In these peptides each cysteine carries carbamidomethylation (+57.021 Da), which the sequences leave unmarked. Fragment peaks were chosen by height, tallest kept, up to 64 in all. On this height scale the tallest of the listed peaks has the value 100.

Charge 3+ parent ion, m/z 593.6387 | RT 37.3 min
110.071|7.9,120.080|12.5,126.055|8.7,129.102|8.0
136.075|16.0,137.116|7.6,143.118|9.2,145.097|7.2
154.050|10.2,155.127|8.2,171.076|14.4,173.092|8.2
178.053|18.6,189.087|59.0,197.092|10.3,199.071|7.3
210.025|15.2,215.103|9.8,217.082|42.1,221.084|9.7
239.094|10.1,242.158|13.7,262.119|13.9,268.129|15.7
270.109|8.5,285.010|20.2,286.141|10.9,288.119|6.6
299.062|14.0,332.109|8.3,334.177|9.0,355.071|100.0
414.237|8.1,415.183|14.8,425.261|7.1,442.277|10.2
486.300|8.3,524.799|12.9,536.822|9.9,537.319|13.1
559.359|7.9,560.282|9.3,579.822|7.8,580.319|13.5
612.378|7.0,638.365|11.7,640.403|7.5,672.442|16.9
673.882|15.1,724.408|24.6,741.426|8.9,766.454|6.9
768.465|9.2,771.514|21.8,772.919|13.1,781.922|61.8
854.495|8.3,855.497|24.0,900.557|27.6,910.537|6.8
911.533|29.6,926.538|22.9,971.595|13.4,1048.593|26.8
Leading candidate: SEDTAVQHGLEGLSISK(+8.01) (confident)
PTMs: a heavy SILAC label on K17
Elemental formula: C68[13C]6H123N19[15N]2O29
Calculated mass: 1777.8938 Da
Precursor error: +0.3 ppm
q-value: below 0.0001
From protein: Interferon-induced protein with tetratricopeptide repeats 3 (IFIT3, O14879)
Protein's organism: Homo sapiens
Precursor neutral mass: 1777.894 Da
Residues whose order the peaks leave open: S1-E2, V6-Q7, G9-L10, G12-L13, S14-I15
Ion assignments:
110.071|7.9 "imm H",120.080|12.5 "unassigned",126.055|8.7 "unassigned",129.102|8.0 "unassigned"
136.075|16.0 "unassigned",137.116|7.6 "y1-H2O",143.118|9.2 "unassigned",145.097|7.2 "unassigned"
154.050|10.2 "unassigned",155.127|8.2 "y1",171.076|14.4 "unassigned",173.092|8.2 "unassigned"
178.053|18.6 "unassigned",189.087|59.0 "a2",197.092|10.3 "unassigned",199.071|7.3 "b2-H2O"
210.025|15.2 "unassigned",215.103|9.8 "unassigned",217.082|42.1 "b2",221.084|9.7 "unassigned"
239.094|10.1 "unassigned",242.158|13.7 "y2",262.119|13.9 "unassigned",268.129|15.7 "unassigned"
270.109|8.5 "int DTA-H2O",285.010|20.2 "unassigned",286.141|10.9 "unassigned",288.119|6.6 "int DTA"
299.062|14.0 "unassigned",332.109|8.3 "b3",334.177|9.0 "unassigned",355.071|100.0 "unassigned"
414.237|8.1 "unassigned",415.183|14.8 "unassigned",425.261|7.1 "unassigned",442.277|10.2 "y4"
486.300|8.3 "unassigned",524.799|12.9 "y10++",536.822|9.9 "unassigned",537.319|13.1 "unassigned"
559.359|7.9 "unassigned",560.282|9.3 "unassigned",579.822|7.8 "y11-H2O++",580.319|13.5 "y11-NH3++"
612.378|7.0 "y6",638.365|11.7 "y12++",640.403|7.5 "unassigned",672.442|16.9 "unassigned"
673.882|15.1 "y13++",724.408|24.6 "y14++",741.426|8.9 "y7",766.454|6.9 "unassigned"
768.465|9.2 "unassigned",771.514|21.8 "unassigned",772.919|13.1 "y15-H2O++",781.922|61.8 "y15++"
854.495|8.3 "unassigned",855.497|24.0 "unassigned",900.557|27.6 "unassigned",910.537|6.8 "unassigned"
911.533|29.6 "y9",926.538|22.9 "unassigned",971.595|13.4 "unassigned",1048.593|26.8 "y10"

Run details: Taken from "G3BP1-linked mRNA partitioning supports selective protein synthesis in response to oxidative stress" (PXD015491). Species: Homo sapiens. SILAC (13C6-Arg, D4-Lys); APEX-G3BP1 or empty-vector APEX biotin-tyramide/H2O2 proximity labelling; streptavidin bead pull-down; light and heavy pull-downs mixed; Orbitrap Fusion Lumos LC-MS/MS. Sample details: strain: PC-3; material: cells; extract: streptavidin pull-down of APEX-biotinylated proteins; silac mix: light empty-vector APEX control and heavy APEX-G3BP1. Peptides were generated by digestion with trypsin. Note that the data were acquired on Orbitrap Fusion Lumos with HCD fragmentation.